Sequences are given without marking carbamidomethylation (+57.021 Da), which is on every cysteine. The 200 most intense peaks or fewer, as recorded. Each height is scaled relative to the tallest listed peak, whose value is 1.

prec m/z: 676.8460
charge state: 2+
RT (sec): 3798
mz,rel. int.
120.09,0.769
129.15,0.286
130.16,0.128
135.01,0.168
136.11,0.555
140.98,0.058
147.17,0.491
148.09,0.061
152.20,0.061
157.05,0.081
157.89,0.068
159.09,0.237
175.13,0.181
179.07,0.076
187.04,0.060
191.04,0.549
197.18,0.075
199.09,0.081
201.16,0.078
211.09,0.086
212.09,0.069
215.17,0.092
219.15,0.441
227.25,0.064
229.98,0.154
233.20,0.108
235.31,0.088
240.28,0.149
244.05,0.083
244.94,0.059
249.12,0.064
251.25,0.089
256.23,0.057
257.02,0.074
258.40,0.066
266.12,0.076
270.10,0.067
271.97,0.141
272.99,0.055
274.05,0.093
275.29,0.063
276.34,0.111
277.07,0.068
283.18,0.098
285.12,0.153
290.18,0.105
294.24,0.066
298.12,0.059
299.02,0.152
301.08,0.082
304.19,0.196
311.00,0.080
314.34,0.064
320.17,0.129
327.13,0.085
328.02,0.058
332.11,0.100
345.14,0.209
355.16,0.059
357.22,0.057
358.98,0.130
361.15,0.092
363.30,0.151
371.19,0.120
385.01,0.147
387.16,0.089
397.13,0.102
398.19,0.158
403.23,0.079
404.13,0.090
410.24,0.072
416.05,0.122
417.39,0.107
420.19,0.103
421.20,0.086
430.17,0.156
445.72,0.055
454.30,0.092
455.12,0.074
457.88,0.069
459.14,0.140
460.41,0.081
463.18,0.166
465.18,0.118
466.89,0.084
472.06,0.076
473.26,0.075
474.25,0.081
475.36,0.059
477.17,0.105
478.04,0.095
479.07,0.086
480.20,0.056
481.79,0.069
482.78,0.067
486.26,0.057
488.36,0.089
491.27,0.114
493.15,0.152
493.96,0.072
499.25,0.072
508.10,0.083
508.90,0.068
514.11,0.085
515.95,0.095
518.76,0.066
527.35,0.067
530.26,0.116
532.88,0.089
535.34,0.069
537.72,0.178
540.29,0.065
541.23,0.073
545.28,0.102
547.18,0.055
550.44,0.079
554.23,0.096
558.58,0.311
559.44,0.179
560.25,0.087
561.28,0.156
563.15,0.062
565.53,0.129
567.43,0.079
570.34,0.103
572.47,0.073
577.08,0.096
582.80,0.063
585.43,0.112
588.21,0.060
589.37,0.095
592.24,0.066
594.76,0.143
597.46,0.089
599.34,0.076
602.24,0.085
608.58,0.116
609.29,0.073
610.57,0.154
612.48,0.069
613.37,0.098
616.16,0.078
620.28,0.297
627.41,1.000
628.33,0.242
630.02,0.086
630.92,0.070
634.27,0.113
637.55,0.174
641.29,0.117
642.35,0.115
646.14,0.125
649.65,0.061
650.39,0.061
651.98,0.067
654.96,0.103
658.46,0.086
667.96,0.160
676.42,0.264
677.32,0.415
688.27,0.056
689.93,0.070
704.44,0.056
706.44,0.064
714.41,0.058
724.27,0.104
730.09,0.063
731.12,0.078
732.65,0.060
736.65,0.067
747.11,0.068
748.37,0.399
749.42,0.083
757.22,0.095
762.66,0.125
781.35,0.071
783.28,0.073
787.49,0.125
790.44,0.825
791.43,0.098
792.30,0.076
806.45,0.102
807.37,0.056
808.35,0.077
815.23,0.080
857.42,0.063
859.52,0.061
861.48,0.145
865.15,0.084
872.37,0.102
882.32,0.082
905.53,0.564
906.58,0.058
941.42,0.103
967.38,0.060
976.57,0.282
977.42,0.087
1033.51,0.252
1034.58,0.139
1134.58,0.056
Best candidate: FATGADYPLIER
Confidence in the match: high
Elemental formula: C62H93N15O19 | Theoretical neutral mass: 1351.6772 Da | Precursor mass error: +0.2 ppm | Intensity explained: 25% | Bonds covered: 10 of 11 | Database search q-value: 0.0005 | Precursor neutral mass: 1351.677 Da
Peak annotations: 175.13 -> y1; 304.19 -> y2; 417.39 -> y3; 530.26 -> y4; 627.41 -> y5; 790.44 -> y6; 905.53 -> y7; 976.57 -> y8; 1033.51 -> y9; 1134.58 -> y10; 219.15 -> b2; 320.17 -> b3; 201.16 -> b2-18; 430.17 -> b5-18; 545.28 -> b6-18; 191.04 -> a2; 667.96 -> p-18^2; 136.11 -> immonium Y; 628.33 -> y5 isotope; 791.43 -> y6 isotope; 906.58 -> y7 isotope; 977.42 -> y8 isotope; 1034.58 -> y9 isotope

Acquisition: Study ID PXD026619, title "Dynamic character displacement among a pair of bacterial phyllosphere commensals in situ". Organisms in this study: Rhizobium sp. Leaf68 and Sphingomonas sp. Leaf257. Enzyme: trypsin. Note that the data were acquired on Orbitrap Fusion with HCD fragmentation. Fragment masses are of low resolution, good to about 0.5 m/z.